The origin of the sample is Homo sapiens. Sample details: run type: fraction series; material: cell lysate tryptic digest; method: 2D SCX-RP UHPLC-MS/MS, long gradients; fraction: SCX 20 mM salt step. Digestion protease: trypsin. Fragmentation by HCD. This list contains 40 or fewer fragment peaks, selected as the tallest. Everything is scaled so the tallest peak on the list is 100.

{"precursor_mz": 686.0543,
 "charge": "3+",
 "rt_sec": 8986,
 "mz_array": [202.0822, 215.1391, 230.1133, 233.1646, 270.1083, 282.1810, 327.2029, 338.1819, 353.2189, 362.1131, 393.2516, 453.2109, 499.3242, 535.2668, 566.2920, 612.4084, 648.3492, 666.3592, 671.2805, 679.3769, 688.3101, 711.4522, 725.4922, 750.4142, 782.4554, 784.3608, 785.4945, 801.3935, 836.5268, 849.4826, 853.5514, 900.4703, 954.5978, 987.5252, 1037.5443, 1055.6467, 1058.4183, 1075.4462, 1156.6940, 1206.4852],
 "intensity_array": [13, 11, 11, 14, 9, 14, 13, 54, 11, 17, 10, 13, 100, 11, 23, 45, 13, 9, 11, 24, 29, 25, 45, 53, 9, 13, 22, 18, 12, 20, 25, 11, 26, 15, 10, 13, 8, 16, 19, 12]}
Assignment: SNC(cam)INVLVTTTQLIPALAK
Reliability: 99%
Mods: carbamidomethylation on C3 | Formula: C90H158N24O28S | Calculated mass: 2055.1398 Da | Precursor mass error: +0.6 ppm | Cleavages seen: 11 of 18 | Species: Homo sapiens | Measured neutral mass: 2055.141 Da
Identified fragments:
  499.32 y5
  612.41 y6
  725.49 y7
  853.55 y8
  954.60 y9
  1055.65 y10
  1156.69 y11
  202.08 b2
  362.11 b3
  688.31 b6
  801.39 b7
  836.53 y8-NH3
  671.28 b6-NH3
  784.36 b7-NH3
  230.11 int. TQ
  282.18 int. IPA
  327.20 int. INV
  353.22 int. PALA